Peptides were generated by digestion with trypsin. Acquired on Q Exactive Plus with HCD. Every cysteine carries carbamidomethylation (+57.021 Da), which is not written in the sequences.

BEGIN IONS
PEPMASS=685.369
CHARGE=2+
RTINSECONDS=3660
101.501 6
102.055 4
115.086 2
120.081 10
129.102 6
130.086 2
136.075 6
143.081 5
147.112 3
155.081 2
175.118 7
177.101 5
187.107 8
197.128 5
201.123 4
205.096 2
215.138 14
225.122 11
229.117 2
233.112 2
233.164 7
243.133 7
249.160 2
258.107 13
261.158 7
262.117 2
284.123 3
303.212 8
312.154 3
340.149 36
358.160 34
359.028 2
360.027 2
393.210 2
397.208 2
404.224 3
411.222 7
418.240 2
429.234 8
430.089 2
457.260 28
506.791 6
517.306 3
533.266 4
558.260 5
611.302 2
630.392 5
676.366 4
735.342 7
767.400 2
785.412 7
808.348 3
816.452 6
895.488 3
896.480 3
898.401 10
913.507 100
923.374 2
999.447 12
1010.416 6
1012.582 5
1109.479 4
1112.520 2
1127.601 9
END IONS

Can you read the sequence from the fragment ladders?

The uncharged mass of the precursor at m/z 685.369 (2+) is 1368.723 Da.

y ladder (C-terminus first), start = water + proton (19.018):
y1 147.112: +128.094 = K
y2 303.212: +156.100 = R
y3 418.240: +115.028 = D
y4 517.306: +99.066 = V
y5 630.392: +113.086 = L/I
y(n) 816.452: +186.060 = tentatively W, or A + D, or E + G, order unknown
y(n) 913.507: +97.055 = P
y(n) 1012.582: +99.075 = V
y(n) 1127.601: +115.019 = D
Intact peptide (MH+) less the final y ion: 242.13 = tentatively E + L/I, or K + N, order unknown

b ladder (N-terminus first), start = proton (1.007):
b2 243.133: +242.126 = tentatively E + L/I, or K + N, order unknown
b3 358.160: +115.027 = D
b(n) 611.302: +253.142 = tentatively P + R, order unknown

Between the cleavages of b 611.302 and y 816.452, by the precursor mass: 57.02 = G
Between the cleavages of b 611.302 and y 630.392, by the precursor mass: 129.04 = E

The steps fix (242.126 Da)DVPGELVDRK, where a mass stands for residues that they leave open. L stands for leucine or isoleucine, which have the same mass.

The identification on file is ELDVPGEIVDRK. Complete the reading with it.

242.126 Da is EL, whose residues add up to 242.127.
Whole peptide: calculated 1368.725 Da, measured 1368.723.

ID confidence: 0.99
Fragment assignments:
| m/z | ion |
|---|---|
| 147.112 | y1+ |
| 303.212 | y2+ |
| 418.240 | y3+ |
| 517.306 | y4+ |
| 630.392 | y5+ |
| 816.452 | y7+ |
| 913.507 | y8+ |
| 457.260 | y8++ |
| 1012.582 | y9+ |
| 506.791 | y9++ |
| 1127.601 | y10+ |
| 243.133 | b2+ |
| 358.160 | b3+ |
| 611.302 | b6+ |
| 129.102 | y1-H2O+ |
| 130.086 | y1-NH3+ |
| 895.488 | y8-H2O+ |
| 896.480 | y8-NH3+ |
| 225.122 | b2-H2O+ |
| 340.149 | b3-H2O+ |
| 102.055 | a1+ |
| 215.138 | a2+ |
| 676.366 | precursor-H2O++ |
| 155.081 | internal PG |
| 197.128 | internal VP |
| 201.123 | internal LD-CO |
| 229.117 | internal LD |
| 284.123 | internal PGE |
| 312.154 | internal DVP |
| 397.208 | internal PGEI |